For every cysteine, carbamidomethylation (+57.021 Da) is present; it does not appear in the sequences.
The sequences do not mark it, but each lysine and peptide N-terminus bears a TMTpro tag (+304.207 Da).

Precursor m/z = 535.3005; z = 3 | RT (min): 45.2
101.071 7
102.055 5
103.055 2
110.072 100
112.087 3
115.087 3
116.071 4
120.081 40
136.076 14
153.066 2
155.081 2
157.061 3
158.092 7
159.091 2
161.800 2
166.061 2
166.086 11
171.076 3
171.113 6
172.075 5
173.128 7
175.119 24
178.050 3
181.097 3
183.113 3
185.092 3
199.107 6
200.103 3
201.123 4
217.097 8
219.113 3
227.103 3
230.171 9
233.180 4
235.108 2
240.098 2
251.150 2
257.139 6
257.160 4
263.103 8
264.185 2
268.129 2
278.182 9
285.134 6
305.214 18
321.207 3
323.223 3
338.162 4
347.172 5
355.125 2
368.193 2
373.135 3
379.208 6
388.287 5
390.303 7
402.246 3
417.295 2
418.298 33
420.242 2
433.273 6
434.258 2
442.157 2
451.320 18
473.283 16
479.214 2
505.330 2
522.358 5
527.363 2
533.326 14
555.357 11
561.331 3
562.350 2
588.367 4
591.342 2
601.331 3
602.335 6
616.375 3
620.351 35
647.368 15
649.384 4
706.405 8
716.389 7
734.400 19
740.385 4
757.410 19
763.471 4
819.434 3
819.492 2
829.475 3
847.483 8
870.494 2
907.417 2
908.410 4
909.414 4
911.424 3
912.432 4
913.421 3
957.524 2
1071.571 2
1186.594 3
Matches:
1) LN(+0.98)NSLHFAQVR	0.99
Modified residues: deamidation on N2
Intensity explained: 64%
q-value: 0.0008
Species: Homo sapiens
Measured neutral mass: 1602.880 Da
Stretches of unproven order: Q9-V10
Labelled peaks: 101.071 [imm. Q], 110.072 [imm. H], 112.087 [imm. R-NH3], 120.081 [imm. F], 158.092 [y(1)-NH3], 173.128 [int SL-CO], 175.119 [y(1)], 183.113 [int SL-H2O], 200.103 [int AQ], 201.123 [int SL], 219.113 [int FA], 251.150 [int LH], 257.139 [int HF-CO], 257.160 [y(2)-NH3], 285.134 [int HF], 305.214 [tag ion], 347.172 [int FAQ], 379.208 [y(6)^2], 390.303 [a(1)], 402.246 [y(3)], 418.298 [b(1)], 473.283 [y(4)], 505.330 [a(2)], 533.326 [b(2)], 620.351 [y(5)], 647.368 [b(3)], 706.405 [a(4)], 716.389 [b(4)-H2O], 734.400 [b(4)], 740.385 [y(6)-NH3], 757.410 [y(6)], 819.492 [a(5)], 829.475 [b(5)-H2O], 847.483 [b(5)], 870.494 [y(7)], 957.524 [y(8)], 1071.571 [y(9)], 1186.594 [y(10)]

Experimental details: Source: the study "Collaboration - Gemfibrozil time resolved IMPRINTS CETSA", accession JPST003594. Organism(s): Homo sapiens. Conditions of this sample: strain: PC3; fraction: 12. Proteins were subjected to digestion with trypsin. Fragmentation: HCD; instrument: Q Exactive.